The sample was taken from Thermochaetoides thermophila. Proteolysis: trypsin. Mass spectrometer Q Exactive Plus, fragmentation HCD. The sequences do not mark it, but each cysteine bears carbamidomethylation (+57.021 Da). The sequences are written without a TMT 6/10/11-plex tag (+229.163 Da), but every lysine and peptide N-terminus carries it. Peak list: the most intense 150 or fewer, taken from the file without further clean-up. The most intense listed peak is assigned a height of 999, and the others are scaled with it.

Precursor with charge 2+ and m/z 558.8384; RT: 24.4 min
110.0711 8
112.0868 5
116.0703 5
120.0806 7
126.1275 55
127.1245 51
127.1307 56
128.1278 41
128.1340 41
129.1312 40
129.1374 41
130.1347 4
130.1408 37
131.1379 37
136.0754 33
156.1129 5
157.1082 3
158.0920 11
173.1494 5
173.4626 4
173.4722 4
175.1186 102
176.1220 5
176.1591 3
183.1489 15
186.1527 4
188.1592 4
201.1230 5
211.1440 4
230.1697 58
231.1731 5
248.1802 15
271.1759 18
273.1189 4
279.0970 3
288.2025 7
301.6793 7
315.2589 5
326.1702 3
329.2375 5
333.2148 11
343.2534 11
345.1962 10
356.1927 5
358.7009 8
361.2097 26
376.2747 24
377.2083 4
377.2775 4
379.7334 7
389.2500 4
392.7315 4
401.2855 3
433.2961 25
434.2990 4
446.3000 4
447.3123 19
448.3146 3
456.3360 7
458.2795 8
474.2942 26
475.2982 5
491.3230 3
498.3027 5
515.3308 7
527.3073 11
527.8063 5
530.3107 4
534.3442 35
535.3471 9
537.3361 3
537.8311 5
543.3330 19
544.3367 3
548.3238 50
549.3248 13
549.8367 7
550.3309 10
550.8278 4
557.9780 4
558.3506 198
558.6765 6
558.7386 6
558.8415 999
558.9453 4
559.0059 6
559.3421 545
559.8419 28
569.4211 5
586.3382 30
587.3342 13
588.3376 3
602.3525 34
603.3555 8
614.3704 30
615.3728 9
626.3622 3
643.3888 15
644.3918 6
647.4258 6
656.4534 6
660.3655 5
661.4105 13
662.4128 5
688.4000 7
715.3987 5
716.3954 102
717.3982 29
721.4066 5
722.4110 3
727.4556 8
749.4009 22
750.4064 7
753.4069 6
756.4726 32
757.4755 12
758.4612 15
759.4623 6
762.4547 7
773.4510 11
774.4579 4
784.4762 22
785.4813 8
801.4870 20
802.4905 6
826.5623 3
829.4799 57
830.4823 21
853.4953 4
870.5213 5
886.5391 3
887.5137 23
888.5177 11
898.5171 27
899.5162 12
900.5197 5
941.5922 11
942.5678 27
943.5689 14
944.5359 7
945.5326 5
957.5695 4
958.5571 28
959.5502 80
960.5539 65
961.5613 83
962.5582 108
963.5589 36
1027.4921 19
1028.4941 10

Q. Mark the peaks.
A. 175.1186 [y1] | 288.2025 [y2] | 401.2855 [y3] | 515.3308 [y4] | 643.3888 [y5] | 756.4726 [y6] | 361.2097 [b1] | 474.2942 [b2] | 602.3525 [b3] | 716.3954 [b4] | 829.4799 [b5] | 942.5678 [b6] | 157.1082 [y1-H2O] | 158.0920 [y1-NH3] | 271.1759 [y2-NH3] | 498.3027 [y4-NH3] | 626.3622 [y5-NH3] | 333.2148 [a1] | 446.3000 [a2] | 688.4000 [a4] | 801.4870 [a5] | 549.8367 [precursor-H2O(2+)] | 558.8415 [precursor(2+)] | 356.1927 [IQN internal] | 112.0868 [imm. R-NH3] | 230.1697 [tag ion] | 126.1275 [reporter ion] | 127.1245 [reporter ion] | 127.1307 [reporter ion] | 128.1278 [reporter ion] | 128.1340 [reporter ion] | 129.1312 [reporter ion] | 129.1374 [reporter ion] | 130.1347 [reporter ion] | 130.1408 [reporter ion] | 131.1379 [reporter ion] | 176.1220 [y1+i] | 231.1731 [tag ion+i] | 475.2982 [b2+i] | 559.3421 [precursor(2+)+i] | 559.8419 [precursor(2+)+2i] | 603.3555 [b3+i] | 644.3918 [y5+i] | 717.3982 [b4+i] | 757.4755 [y6+i] | 802.4905 [a5+i] | 830.4823 [b5+i] | 943.5689 [b6+i]

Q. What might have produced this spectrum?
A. MIQNILR (almost certain, 99%)